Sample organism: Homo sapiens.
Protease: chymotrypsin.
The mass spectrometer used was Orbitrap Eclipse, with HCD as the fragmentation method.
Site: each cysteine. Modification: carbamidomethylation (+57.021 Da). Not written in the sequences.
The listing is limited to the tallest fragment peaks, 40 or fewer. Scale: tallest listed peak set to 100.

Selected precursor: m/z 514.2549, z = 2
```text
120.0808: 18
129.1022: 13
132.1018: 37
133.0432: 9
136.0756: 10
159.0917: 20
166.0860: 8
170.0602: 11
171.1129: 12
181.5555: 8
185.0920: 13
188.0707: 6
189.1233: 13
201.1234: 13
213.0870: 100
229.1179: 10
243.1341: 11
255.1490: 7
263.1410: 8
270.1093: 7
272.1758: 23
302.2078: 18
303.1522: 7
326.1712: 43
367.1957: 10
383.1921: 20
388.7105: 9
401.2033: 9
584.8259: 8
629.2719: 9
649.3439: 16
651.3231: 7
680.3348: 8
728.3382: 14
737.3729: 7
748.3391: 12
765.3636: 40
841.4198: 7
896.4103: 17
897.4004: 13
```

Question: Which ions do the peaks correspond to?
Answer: [(132.1018, "y1"), (263.1410, "y2"), (629.2719, "y6"), (728.3382, "y7"), (841.4198, "y8"), (651.3231, "b5"), (326.1712, "b5++"), (765.3636, "b7"), (383.1921, "b7++"), (896.4103, "b8"), (272.1758, "a2"), (737.3729, "a7"), (159.0917, "W immonium")]

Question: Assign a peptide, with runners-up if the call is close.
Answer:
1) WIVHDGGML (prob. 0.99)